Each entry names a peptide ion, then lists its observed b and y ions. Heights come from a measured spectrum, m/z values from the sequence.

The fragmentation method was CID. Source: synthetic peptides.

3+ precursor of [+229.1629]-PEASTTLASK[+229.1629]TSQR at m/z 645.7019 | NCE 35
m/z:880.993; RelativeIntensity:100.0; annotation:b13^2,
m/z:614.335; RelativeIntensity:84.9; annotation:b4,
m/z:740.420; RelativeIntensity:75.8; annotation:y12^2,
m/z:456.266; RelativeIntensity:42.4; annotation:b2,
m/z:816.430; RelativeIntensity:42.4; annotation:b6,
m/z:722.924; RelativeIntensity:36.4; annotation:b10^2,
m/z:773.448; RelativeIntensity:33.3; annotation:b11^2,
m/z:503.796; RelativeIntensity:21.2; annotation:y7^2,
m/z:527.303; RelativeIntensity:21.2; annotation:b3,
m/z:610.862; RelativeIntensity:21.2; annotation:y9^2,
m/z:1006.584; RelativeIntensity:21.2; annotation:y7,
m/z:560.338; RelativeIntensity:18.2; annotation:y8^2,
m/z:804.941; RelativeIntensity:18.2; annotation:y13^2,
m/z:935.547; RelativeIntensity:18.2; annotation:y6,
m/z:491.257; RelativeIntensity:15.1; annotation:y4,
m/z:715.382; RelativeIntensity:15.1; annotation:b5,
m/z:704.901; RelativeIntensity:12.1; annotation:y11^2,
m/z:468.277; RelativeIntensity:9.1; annotation:y6^2,
m/z:848.515; RelativeIntensity:9.1; annotation:y5,
m/z:929.514; RelativeIntensity:9.1; annotation:b7,
m/z:1000.551; RelativeIntensity:9.1; annotation:b8,
m/z:303.178; RelativeIntensity:6.1; annotation:y2,
m/z:390.210; RelativeIntensity:6.1; annotation:y3,
m/z:661.385; RelativeIntensity:6.1; annotation:y10^2,
m/z:1119.668; RelativeIntensity:6.1; annotation:y8,
m/z:424.761; RelativeIntensity:3.0; annotation:y5^2,
m/z:1220.716; RelativeIntensity:3.0; annotation:y9

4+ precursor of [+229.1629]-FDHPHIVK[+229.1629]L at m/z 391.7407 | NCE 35
m/z:359.201; RelativeIntensity:100.0; annotation:b7^3,
m/z:478.287; RelativeIntensity:77.0; annotation:b8^3,
m/z:489.360; RelativeIntensity:77.0; annotation:y2,
m/z:488.764; RelativeIntensity:37.0; annotation:b6^2,
m/z:432.222; RelativeIntensity:33.0; annotation:b5^2,
m/z:326.178; RelativeIntensity:7.0; annotation:b6^3,
m/z:315.166; RelativeIntensity:6.0; annotation:b3^2,
m/z:468.316; RelativeIntensity:6.0; annotation:y6^2,
m/z:358.232; RelativeIntensity:5.0; annotation:y7^3,
m/z:492.266; RelativeIntensity:5.0; annotation:b2,
m/z:132.102; RelativeIntensity:3.0; annotation:y1,
m/z:588.428; RelativeIntensity:3.0; annotation:y3,
m/z:538.298; RelativeIntensity:2.0; annotation:b7^2,
m/z:629.324; RelativeIntensity:2.0; annotation:b3,
m/z:351.260; RelativeIntensity:1.0; annotation:y4^2

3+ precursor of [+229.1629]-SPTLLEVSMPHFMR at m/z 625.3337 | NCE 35
m/z:687.340; RelativeIntensity:100.0; annotation:y5,
m/z:870.513; RelativeIntensity:35.0; annotation:b6,
m/z:905.412; RelativeIntensity:33.0; annotation:y7,
m/z:741.471; RelativeIntensity:29.0; annotation:b5,
m/z:344.173; RelativeIntensity:18.0; annotation:y5^2,
m/z:818.380; RelativeIntensity:16.0; annotation:y6,
m/z:453.228; RelativeIntensity:15.0; annotation:y3,
m/z:628.387; RelativeIntensity:15.0; annotation:b4,
m/z:502.744; RelativeIntensity:12.0; annotation:y8^2,
m/z:515.303; RelativeIntensity:11.0; annotation:b3,
m/z:1004.480; RelativeIntensity:9.0; annotation:y8,
m/z:711.387; RelativeIntensity:7.0; annotation:b11^2,
m/z:850.441; RelativeIntensity:7.0; annotation:b13^2,
m/z:295.647; RelativeIntensity:6.0; annotation:y4^2,
m/z:306.159; RelativeIntensity:6.0; annotation:y2,
m/z:784.921; RelativeIntensity:6.0; annotation:b12^2,
m/z:567.265; RelativeIntensity:5.0; annotation:y9^2,
m/z:590.287; RelativeIntensity:5.0; annotation:y4,
m/z:1056.614; RelativeIntensity:5.0; annotation:b8,
m/z:969.582; RelativeIntensity:4.0; annotation:b7,
m/z:1133.523; RelativeIntensity:4.0; annotation:y9,
m/z:317.202; RelativeIntensity:3.0; annotation:b1,
m/z:409.694; RelativeIntensity:3.0; annotation:y6^2,
m/z:1187.654; RelativeIntensity:3.0; annotation:b9

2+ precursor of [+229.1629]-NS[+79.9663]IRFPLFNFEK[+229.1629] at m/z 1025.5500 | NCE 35
m/z:1123.635; RelativeIntensity:100.0; annotation:y7,
m/z:1270.703; RelativeIntensity:86.0; annotation:y8,
m/z:927.465; RelativeIntensity:73.0; annotation:b5,
m/z:1539.889; RelativeIntensity:55.0; annotation:y10,
m/z:376.276; RelativeIntensity:48.0; annotation:y1,
m/z:1426.804; RelativeIntensity:46.0; annotation:y9,
m/z:770.448; RelativeIntensity:40.0; annotation:y10^2,
m/z:780.397; RelativeIntensity:34.0; annotation:b4,
m/z:766.430; RelativeIntensity:33.0; annotation:y4,
m/z:913.498; RelativeIntensity:27.0; annotation:y5,
m/z:1674.824; RelativeIntensity:26.0; annotation:b11,
m/z:652.387; RelativeIntensity:19.0; annotation:y3,
m/z:505.318; RelativeIntensity:17.0; annotation:y2,
m/z:853.947; RelativeIntensity:14.0; annotation:y11^2,
m/z:344.213; RelativeIntensity:12.0; annotation:b1,
m/z:837.916; RelativeIntensity:11.0; annotation:b11^2,
m/z:1137.602; RelativeIntensity:10.0; annotation:b7,
m/z:713.906; RelativeIntensity:9.0; annotation:y9^2,
m/z:1284.670; RelativeIntensity:9.0; annotation:b8,
m/z:511.211; RelativeIntensity:7.0; annotation:b2,
m/z:1398.713; RelativeIntensity:7.0; annotation:b9,
m/z:1545.782; RelativeIntensity:5.0; annotation:b10,
m/z:1706.887; RelativeIntensity:4.0; annotation:y11,
m/z:773.394; RelativeIntensity:3.0; annotation:b10^2,
m/z:1026.582; RelativeIntensity:3.0; annotation:y6,
m/z:624.296; RelativeIntensity:2.0; annotation:b3,
m/z:562.321; RelativeIntensity:1.0; annotation:y7^2

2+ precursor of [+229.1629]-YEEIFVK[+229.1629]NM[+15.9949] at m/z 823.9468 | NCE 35
m/z:741.424; RelativeIntensity:100.0; annotation:b8^2,
m/z:764.403; RelativeIntensity:59.0; annotation:b4,
m/z:684.402; RelativeIntensity:48.0; annotation:b7^2,
m/z:651.319; RelativeIntensity:46.0; annotation:b3,
m/z:1010.540; RelativeIntensity:28.0; annotation:b6,
m/z:911.471; RelativeIntensity:27.0; annotation:b5,
m/z:522.276; RelativeIntensity:26.0; annotation:b2,
m/z:883.491; RelativeIntensity:25.0; annotation:y5,
m/z:736.422; RelativeIntensity:20.0; annotation:y4,
m/z:637.354; RelativeIntensity:17.0; annotation:y3,
m/z:393.234; RelativeIntensity:12.0; annotation:b1,
m/z:996.575; RelativeIntensity:12.0; annotation:y6,
m/z:1125.618; RelativeIntensity:12.0; annotation:y7,
m/z:1254.660; RelativeIntensity:8.0; annotation:y8,
m/z:563.312; RelativeIntensity:2.0; annotation:y7^2,
m/z:1367.797; RelativeIntensity:2.0; annotation:b7,
m/z:442.249; RelativeIntensity:1.0; annotation:y5^2

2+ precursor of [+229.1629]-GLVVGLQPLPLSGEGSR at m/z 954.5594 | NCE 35
m/z:1012.542; RelativeIntensity:100.0; annotation:y10,
m/z:896.577; RelativeIntensity:65.0; annotation:b7,
m/z:1310.706; RelativeIntensity:63.0; annotation:y13,
m/z:499.344; RelativeIntensity:47.0; annotation:b3,
m/z:1409.775; RelativeIntensity:36.0; annotation:y14,
m/z:768.518; RelativeIntensity:34.0; annotation:b6,
m/z:598.413; RelativeIntensity:33.0; annotation:b4,
m/z:655.434; RelativeIntensity:33.0; annotation:b5,
m/z:802.405; RelativeIntensity:32.0; annotation:y8,
m/z:400.276; RelativeIntensity:29.0; annotation:b2,
m/z:1106.714; RelativeIntensity:24.0; annotation:b9,
m/z:1140.601; RelativeIntensity:17.0; annotation:y11,
m/z:1253.685; RelativeIntensity:13.0; annotation:y12,
m/z:1508.843; RelativeIntensity:13.0; annotation:y15,
m/z:287.192; RelativeIntensity:6.0; annotation:b1,
m/z:319.172; RelativeIntensity:5.0; annotation:y3,
m/z:1589.946; RelativeIntensity:5.0; annotation:b14,
m/z:570.804; RelativeIntensity:4.0; annotation:y11^2,
m/z:592.269; RelativeIntensity:4.0; annotation:y6,
m/z:915.489; RelativeIntensity:4.0; annotation:y9,
m/z:1316.850; RelativeIntensity:4.0; annotation:b11,
m/z:401.706; RelativeIntensity:3.0; annotation:y8^2,
m/z:505.237; RelativeIntensity:3.0; annotation:y5,
m/z:993.629; RelativeIntensity:3.0; annotation:b8,
m/z:1403.882; RelativeIntensity:2.0; annotation:b12,
m/z:1621.927; RelativeIntensity:2.0; annotation:y16,
m/z:1734.000; RelativeIntensity:2.0; annotation:b16,
m/z:705.353; RelativeIntensity:1.0; annotation:y7

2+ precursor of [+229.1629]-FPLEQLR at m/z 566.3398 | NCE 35
m/z:755.441; RelativeIntensity:100.0; annotation:y6,
m/z:377.239; RelativeIntensity:43.0; annotation:b1,
m/z:716.418; RelativeIntensity:33.0; annotation:b4,
m/z:844.477; RelativeIntensity:26.0; annotation:b5,
m/z:416.262; RelativeIntensity:23.0; annotation:y3,
m/z:587.375; RelativeIntensity:16.0; annotation:b3,
m/z:957.561; RelativeIntensity:15.0; annotation:b6,
m/z:175.119; RelativeIntensity:6.0; annotation:y1,
m/z:545.304; RelativeIntensity:6.0; annotation:y4,
m/z:378.224; RelativeIntensity:5.0; annotation:y6^2,
m/z:658.388; RelativeIntensity:3.0; annotation:y5,
m/z:288.203; RelativeIntensity:2.0; annotation:y2,
m/z:474.291; RelativeIntensity:2.0; annotation:b2